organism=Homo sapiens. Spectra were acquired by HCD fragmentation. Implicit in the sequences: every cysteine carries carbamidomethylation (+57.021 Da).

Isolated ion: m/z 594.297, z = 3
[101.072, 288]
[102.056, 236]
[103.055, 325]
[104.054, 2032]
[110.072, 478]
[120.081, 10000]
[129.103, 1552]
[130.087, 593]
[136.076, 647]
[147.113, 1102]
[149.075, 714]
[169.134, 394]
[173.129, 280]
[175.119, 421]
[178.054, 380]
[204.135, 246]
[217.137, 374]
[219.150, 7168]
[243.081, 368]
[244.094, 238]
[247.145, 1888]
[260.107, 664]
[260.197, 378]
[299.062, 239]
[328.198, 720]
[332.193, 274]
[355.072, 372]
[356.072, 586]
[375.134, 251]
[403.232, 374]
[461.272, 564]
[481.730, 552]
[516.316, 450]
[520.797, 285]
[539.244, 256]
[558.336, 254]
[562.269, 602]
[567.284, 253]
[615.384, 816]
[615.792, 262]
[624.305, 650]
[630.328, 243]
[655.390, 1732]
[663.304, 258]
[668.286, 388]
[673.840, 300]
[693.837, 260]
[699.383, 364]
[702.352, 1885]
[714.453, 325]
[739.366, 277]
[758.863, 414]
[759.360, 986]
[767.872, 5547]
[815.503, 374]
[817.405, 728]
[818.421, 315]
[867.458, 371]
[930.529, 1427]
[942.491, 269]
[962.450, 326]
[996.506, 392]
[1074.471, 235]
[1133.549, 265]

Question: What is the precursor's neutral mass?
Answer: 1779.869 Da, where the mass equals 3 times (m/z − 1.00728).

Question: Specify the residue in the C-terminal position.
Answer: K, lysine.

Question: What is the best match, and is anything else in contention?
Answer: FVMGVNHEKYDNSLK
P(correct): 0.99

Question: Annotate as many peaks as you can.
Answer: imm(E) 102.056 | imm(M) 104.054 | imm(H) 110.072 | imm(F) 120.081 | y1-H2O 129.103 | y1-NH3 130.087 | imm(Y) 136.076 | y1 147.113 | a2 219.150 | b2 247.145 | y2 260.197 | y4 461.272 | y9 2+ 567.284 | y10-NH3 2+ 615.792 | y10 2+ 624.305 | y11 2+ 673.840 | y12-NH3 2+ 693.837 | y12 2+ 702.352 | y6 739.366 | y13-H2O 2+ 758.863 | y13-NH3 2+ 759.360 | y13 2+ 767.872 | y14 2+ 817.405 | y7 867.458 | y8 996.506 | y9 1133.549

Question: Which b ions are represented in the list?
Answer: b2.

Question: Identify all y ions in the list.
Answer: y1, y2, y4, y6, y7, y8, y9, y10, y11, y12, y13 and y14.

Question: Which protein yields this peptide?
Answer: Glyceraldehyde-3-phosphate dehydrogenase (GAPDH, P04406), residues 131 to 145.